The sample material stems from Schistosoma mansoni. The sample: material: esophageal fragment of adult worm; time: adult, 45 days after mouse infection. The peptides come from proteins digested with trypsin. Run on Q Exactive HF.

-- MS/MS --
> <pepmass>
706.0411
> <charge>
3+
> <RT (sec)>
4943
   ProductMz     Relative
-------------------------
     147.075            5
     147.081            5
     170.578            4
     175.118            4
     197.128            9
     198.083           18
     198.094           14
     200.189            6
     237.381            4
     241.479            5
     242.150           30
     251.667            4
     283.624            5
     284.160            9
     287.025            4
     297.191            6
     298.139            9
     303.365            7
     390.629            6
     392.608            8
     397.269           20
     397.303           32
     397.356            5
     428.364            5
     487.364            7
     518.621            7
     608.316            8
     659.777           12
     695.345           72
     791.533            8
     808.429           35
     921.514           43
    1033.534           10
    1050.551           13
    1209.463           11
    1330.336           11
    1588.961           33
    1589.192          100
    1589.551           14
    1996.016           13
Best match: AGLMPVSPEAIELLSNYGVR
Conf.: good, 90%
Calculated mass: 2115.1034 Da
Explained intensity: 37%
Fragment matches:
y1: 175.118
b3: 242.150
int PVS: 284.160
int PEA: 298.139
y5: 608.316
y6: 695.345
y7: 808.429
y8: 921.514
y9-NH3: 1033.534
y9: 1050.551